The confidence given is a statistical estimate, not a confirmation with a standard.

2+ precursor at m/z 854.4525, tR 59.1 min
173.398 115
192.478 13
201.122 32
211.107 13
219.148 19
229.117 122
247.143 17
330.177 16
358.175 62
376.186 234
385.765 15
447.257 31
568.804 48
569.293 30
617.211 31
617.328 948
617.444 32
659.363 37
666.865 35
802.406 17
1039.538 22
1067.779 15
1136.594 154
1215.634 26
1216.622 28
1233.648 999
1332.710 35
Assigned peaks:
a2: 201.122
b2-H2O: 211.107
internal VF-CO: 219.148
b2: 229.117
internal VF: 247.143
b3-H2O: 358.175
b3: 376.186
y11++: 568.804
y12++: 617.328
y6: 659.363
y13++: 666.865
y10: 1039.538
y11: 1136.594
y12-H2O: 1215.634
y12-NH3: 1216.622
y12: 1233.648
y13: 1332.710
Best hit: EVFVPPSGHVAGVWAR (very likely)
Calculated mass: 1706.8893 Da | Error: +0.7 ppm | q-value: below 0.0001 | Protein match: Phage tail sheath protein (FEAC_28460, A0A0D8FR14) | Taxon: Ferrimicrobium acidiphilum | Neutral mass: 1706.890 Da | Peptide ends: one end was not made by the enzyme

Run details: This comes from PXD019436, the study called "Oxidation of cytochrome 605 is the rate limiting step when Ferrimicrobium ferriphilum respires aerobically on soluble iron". Derived from Ferrimicrobium acidiphilum DSM 19497. Conditions of this sample: run type: fraction series; strain: DSM 19497; material: cells; fraction: basic reverse phase fraction 12. The proteins were cleaved with trypsin. The fragmentation method was HCD, and the measurements were made on Orbitrap Fusion.